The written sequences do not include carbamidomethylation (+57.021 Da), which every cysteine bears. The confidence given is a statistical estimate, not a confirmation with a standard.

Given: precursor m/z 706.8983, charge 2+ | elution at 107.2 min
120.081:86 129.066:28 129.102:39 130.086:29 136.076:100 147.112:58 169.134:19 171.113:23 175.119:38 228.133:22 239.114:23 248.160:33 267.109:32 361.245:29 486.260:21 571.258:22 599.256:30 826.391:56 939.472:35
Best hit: HENAFINLIITK
Estimated confidence: 99%
Alternative assignments: none found
Molecular formula: C65H105N17O18; Calculated monoisotopic mass: 1411.7823 Da; Precursor mass error: -0.2 ppm; Bond coverage: 7 of 11; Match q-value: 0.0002; Protein match: LacI-family transcriptional regulator (cytR, B4F174); Location: 112-123; Taxon: Proteus mirabilis; Order not shown by the fragments: H1-E2, N3-F5, I6-N7
Identified fragments: 120.08: immonium F | 147.11: y1 | 826.39: b7 | 129.10: y1-H2O | 939.47: b8 | 248.16: y2 | 267.11: b2 | 599.26: b5 | 130.09: y1-NH3 | 361.25: y3 | 239.11: a2 | 228.13: internal IN | 571.26: a5

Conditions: The study's record names Candida albicans and Proteus mirabilis HI4320. Recorded for this sample: strain: HI4320; medium: KBM cell culture medium; treatment: none (unconditioned medium); time: 5 h. The digest was prepared with trypsin. Measurements were performed with Q Exactive HF as the instrument.